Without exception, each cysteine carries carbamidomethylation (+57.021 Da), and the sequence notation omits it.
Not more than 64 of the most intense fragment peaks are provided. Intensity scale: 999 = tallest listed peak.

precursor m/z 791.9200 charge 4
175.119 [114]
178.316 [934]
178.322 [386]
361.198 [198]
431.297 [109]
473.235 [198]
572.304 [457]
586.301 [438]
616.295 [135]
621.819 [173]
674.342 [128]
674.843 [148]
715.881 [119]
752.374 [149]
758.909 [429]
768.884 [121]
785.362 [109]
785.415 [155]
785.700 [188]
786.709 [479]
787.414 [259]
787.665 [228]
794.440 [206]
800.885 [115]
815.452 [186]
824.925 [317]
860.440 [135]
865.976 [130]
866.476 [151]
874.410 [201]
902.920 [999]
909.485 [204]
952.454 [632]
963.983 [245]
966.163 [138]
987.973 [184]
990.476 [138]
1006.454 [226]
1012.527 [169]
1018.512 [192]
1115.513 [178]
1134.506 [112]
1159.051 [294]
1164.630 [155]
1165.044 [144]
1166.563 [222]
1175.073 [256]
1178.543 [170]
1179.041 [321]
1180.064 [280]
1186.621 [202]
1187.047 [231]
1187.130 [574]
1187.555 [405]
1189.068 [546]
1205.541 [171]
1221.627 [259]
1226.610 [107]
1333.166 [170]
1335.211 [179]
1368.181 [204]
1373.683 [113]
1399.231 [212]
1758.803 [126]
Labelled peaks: y14 2+ 758.91, y15 2+ +L 815.45, y16 2+ +T 865.98, z23 2+ 1186.62, z26 2+ +AEY 1368.18, b13 2+ 674.34, b16 2+ +STL 824.93, b17 2+ +A 860.44, c4 431.30, c7 +AEY 794.44, c20 2+ 1018.51, c24 2+ 1221.63, c27 2+ +LIE 1399.23, c29 3+ +TH 1012.53, p-H2O 4+ 787.41, p-NH3 4+ 787.67, b13 2+ iso1 674.84, y16 2+ iso1 866.48
Interpretation: KIATAEYDGLGDISTLADPSVVAHLIETHK
Conf.: 90%
Other possibilities: none
Mass error: +3.4 ppm | Share of listed intensity explained: 23% | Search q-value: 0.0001 | Neutral mass: 3163.651 Da

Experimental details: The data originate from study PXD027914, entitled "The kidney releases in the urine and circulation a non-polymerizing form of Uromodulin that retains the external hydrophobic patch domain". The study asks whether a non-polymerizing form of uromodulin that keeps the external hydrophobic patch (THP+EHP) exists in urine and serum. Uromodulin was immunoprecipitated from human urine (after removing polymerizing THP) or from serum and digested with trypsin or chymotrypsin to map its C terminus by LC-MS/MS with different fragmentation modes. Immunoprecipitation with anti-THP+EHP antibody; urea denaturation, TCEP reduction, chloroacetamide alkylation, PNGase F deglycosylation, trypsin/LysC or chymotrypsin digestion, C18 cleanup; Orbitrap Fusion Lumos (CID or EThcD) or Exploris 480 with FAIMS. Experimental condition: organism: Homo sapiens; method: Orbitrap Fusion Lumos, trypsin digest, EThcD. Peptides were produced with trypsin as the protease. Spectra were acquired by EThcD fragmentation.